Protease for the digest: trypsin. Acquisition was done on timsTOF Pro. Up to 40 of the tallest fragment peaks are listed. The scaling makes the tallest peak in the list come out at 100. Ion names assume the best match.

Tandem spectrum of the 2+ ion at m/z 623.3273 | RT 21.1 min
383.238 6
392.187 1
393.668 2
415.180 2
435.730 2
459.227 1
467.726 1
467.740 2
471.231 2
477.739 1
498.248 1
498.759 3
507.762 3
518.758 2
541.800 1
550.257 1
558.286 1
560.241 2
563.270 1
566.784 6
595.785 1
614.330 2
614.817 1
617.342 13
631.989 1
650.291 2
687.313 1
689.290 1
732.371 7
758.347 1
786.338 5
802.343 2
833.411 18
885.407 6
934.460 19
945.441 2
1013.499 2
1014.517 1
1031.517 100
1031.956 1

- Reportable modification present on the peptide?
  None.

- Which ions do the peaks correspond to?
  y3 +HVK 383.238
y5 +YA 617.342
y6 +D 732.371
y7 +T 833.411
y8 +T 934.460
y8++ 467.740
y9 +P 1031.517
y10++ +T 566.784
y8-NH3++ 459.227
y9-H2O 1013.499
p-H2O++ 614.330
p-NH3++ 614.817
internal-PTTD 415.180
internal-YAHV 471.231

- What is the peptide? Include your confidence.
  1. ITPTTDYAHVK | very strong, 99%

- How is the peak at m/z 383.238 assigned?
  The peak at m/z 383.238 comes from y3, that is, the last 3 residues (HVK), charge 1+.